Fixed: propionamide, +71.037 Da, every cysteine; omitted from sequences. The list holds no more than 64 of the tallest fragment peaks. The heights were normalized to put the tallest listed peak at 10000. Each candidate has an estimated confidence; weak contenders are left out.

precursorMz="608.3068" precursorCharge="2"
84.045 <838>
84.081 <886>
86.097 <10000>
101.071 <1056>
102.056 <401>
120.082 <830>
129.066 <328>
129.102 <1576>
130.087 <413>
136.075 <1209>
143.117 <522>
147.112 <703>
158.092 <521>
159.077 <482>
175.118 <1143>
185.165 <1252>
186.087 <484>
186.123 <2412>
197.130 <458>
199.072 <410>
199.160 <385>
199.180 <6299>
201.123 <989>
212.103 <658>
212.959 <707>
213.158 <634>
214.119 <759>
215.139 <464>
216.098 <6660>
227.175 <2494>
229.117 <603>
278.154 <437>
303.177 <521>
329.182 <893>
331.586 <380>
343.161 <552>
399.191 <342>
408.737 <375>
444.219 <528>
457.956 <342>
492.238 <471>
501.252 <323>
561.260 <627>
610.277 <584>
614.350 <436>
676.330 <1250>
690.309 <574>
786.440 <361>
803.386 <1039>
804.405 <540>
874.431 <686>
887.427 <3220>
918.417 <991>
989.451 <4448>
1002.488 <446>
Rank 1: TNLPNPSVDMK
Certainty: 98%
PTMs: none; Chemical formula: C51H86N14O18S; Monoisotopic mass: 1214.5965 Da; Error: +2.1 ppm; Bond coverage: 5 of 10; Source protein: Polyamine-transporting ATPase 13A3 (ATP13A3, E1BG26); Residues: 332-342; Taxon: Bos taurus
Assigned peaks:
84.081,imm. K-NH3
86.097,imm. L/I
129.102,y1-H2O
130.087,y1-NH3
147.112,y1
199.072,b2-NH3
216.098,b2
278.154,y2
329.182,b3
444.219,y8^2
676.330,y6
887.427,y8

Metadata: Species sampled: Bos taurus. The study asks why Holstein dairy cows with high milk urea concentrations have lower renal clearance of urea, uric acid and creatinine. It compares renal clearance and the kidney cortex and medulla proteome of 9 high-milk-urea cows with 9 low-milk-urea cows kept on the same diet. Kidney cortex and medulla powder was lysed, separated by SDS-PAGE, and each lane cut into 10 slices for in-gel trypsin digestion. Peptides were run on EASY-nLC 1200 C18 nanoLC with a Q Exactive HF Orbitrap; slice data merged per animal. Experimental condition: strain: German Holstein; material: kidney cortex and medulla; medium: total mixed ration, 15% crude protein. Enzyme: trypsin. Run on Q Exactive HF.